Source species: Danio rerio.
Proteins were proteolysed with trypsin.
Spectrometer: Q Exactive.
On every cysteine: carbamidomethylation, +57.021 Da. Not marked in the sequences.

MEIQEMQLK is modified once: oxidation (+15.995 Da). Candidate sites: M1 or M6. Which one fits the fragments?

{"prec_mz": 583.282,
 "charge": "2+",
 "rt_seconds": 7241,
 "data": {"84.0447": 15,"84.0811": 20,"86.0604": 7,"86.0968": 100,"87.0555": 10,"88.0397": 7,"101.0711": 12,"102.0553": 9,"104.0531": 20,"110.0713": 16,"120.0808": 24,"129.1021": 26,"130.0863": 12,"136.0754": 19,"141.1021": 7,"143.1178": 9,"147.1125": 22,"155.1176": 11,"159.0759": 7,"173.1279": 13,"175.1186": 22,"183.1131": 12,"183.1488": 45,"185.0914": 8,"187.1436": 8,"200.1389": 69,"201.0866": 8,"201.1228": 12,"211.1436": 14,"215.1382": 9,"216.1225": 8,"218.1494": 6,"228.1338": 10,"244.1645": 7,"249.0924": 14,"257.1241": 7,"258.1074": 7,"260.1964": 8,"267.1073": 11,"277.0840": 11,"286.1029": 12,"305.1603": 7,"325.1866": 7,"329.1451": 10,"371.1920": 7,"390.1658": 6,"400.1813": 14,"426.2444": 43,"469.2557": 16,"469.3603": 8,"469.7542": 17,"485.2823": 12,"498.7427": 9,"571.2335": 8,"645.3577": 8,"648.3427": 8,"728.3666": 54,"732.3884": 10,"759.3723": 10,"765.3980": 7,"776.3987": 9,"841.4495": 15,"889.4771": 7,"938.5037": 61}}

Assigned site M1: M(ox)EIQEMQLK. Modification at M1 explains b2 at 277.0840, y5 at 648.3427 and y6 at 776.3987; modification at M6 does not.

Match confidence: confident, 99%
Ion assignments:
  147.1125 y1
  260.1964 y2
  648.3427 y5
  776.3987 y6
  889.4771 y7
  277.0840 b2
  390.1658 b3
  129.1021 y1-H2O
  130.0863 y1-NH3
  759.3723 y6-NH3
  249.0924 a2
  371.1920 int EIQ
  84.0447 immonium E-H2O
  84.0811 immonium K-NH3
  86.0968 immonium L/I
  101.0711 immonium Q
  102.0553 immonium E
  104.0531 immonium M